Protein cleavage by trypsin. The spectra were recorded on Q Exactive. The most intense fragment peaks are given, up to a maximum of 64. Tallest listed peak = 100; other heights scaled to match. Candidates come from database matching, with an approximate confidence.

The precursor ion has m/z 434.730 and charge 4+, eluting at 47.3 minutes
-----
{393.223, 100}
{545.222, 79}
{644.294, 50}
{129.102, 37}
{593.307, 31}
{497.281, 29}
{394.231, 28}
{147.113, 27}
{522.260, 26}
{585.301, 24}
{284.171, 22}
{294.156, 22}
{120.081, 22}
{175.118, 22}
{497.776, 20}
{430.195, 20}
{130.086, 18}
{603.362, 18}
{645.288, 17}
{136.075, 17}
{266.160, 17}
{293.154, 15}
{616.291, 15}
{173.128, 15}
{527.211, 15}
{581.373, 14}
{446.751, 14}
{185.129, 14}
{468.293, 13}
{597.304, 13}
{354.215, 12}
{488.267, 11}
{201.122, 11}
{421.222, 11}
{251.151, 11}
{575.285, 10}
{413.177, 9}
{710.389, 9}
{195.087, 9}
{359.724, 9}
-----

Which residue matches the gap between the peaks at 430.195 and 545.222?
With a residue mass of 115.027, aspartate (D) matches the gap of 115.027.

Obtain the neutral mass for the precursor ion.
Using (m/z − 1.00728) × 4, the mass is 1734.891 Da.

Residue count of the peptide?
The peptide has 16 residues.

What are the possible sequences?
KGEDDVVTSSHLAIHK
Assignment confidence: 99%

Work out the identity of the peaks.
mz,ion
147.113,y1
284.171,y2
468.293,y4
581.373,y5
359.724,y6²⁺
446.751,y8²⁺
497.281,y9²⁺
430.195,b4
545.222,b5
644.294,b6
129.102,y1-H2O
130.086,y1-NH3
266.160,y2-H2O
394.231,y7-H2O²⁺
488.267,y9-H2O²⁺
527.211,b5-H2O
616.291,a6
413.177,int(TSSH)

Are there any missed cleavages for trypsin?
No cut occurred after K1, so the count is 1.